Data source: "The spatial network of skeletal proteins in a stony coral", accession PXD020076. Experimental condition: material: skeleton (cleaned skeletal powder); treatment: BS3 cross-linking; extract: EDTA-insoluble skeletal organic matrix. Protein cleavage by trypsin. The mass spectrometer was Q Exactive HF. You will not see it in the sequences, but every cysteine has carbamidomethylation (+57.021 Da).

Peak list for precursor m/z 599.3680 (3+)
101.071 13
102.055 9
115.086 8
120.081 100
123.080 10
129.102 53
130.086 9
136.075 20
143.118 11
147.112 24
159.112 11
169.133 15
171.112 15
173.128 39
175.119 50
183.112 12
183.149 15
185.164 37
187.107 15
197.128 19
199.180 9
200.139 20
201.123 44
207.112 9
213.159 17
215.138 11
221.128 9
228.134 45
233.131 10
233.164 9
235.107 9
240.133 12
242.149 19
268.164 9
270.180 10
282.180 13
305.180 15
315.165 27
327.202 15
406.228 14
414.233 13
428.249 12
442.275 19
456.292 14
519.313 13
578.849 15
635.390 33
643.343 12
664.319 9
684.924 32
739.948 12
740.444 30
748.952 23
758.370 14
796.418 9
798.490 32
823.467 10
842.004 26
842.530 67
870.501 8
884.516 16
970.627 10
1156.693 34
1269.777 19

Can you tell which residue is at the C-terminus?
Lysine, K.

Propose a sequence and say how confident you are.
LSVQVLGEKPLLLTSAK
Probability correct: 0.99

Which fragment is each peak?
842.53 -> y8 | 129.10 -> y1-H2O | 228.13 -> internal VQ | 201.12 -> b2 | 173.13 -> a2 | 185.16 -> internal VL-CO | 1156.69 -> y11 | 635.39 -> y12++ | 684.92 -> y13++ | 798.49 -> y15++ | 740.44 -> y14-NH3++ | 315.17 -> internal SVQ | 842.00 -> y16++ | 147.11 -> y1 | 748.95 -> y14++ | 200.14 -> y2-H2O | 1269.78 -> y12 | 197.13 -> internal LT-H2O | 213.16 -> internal VL | 578.85 -> y11++ | 171.11 -> internal LG | 327.20 -> internal VQV | 305.18 -> y3 | 187.11 -> internal SV | 406.23 -> y4 | 414.23 -> internal SVQV | 519.31 -> y5 | 282.18 -> b3-H2O | 101.07 -> imm(Q) | 739.95 -> y14-H2O++ | 428.25 -> b4 | 183.11 -> b2-H2O | 215.14 -> internal LT | 143.12 -> internal LG-CO | 159.11 -> internal SV-CO | 970.63 -> y9 | 270.18 -> internal VLG | 102.06 -> imm(E) | 130.09 -> y1-NH3